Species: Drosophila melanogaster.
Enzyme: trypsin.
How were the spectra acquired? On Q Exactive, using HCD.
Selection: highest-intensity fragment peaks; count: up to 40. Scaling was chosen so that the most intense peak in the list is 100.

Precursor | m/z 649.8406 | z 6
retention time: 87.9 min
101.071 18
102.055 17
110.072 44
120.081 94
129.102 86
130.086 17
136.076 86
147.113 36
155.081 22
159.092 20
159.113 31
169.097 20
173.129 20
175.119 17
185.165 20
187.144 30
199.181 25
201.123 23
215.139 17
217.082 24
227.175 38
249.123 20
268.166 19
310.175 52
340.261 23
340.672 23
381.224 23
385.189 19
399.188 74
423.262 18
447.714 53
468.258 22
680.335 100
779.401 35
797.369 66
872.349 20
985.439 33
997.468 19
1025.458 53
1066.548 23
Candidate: RPHDYQPMPGITDTPAIKPAVVSSGVISTVVPDSPHK
Confidence: 90%
Alternative assignments: none found
PTMs: none
Intensity explained: 68%
Cleavages seen: 9 of 36
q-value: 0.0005
Taxon: Drosophila melanogaster
Observed mass: 3893.000 Da
Stretches of unproven order: R1-Q6, P9-I27, S28-V30, P32-D33, P35-H36
Peak identities: {"101.071": "imm(Q)", "110.072": "imm(H)", "129.102": "y1-18", "130.086": "y1-17", "136.076": "imm(Y)", "147.113": "y1", "155.081": "internal-PG", "169.097": "internal-PA", "173.129": "internal-IS-28", "187.144": "internal-IT-28", "201.123": "internal-IS", "215.139": "internal-IT", "217.082": "internal-TD", "268.166": "internal-PGI", "340.672": "y6^2", "381.224": "y3", "399.188": "b6^2", "447.714": "b7^2", "468.258": "y4", "680.335": "y6", "779.401": "y7", "797.369": "b6", "997.468": "a8", "1025.458": "b8", "1066.548": "y10"}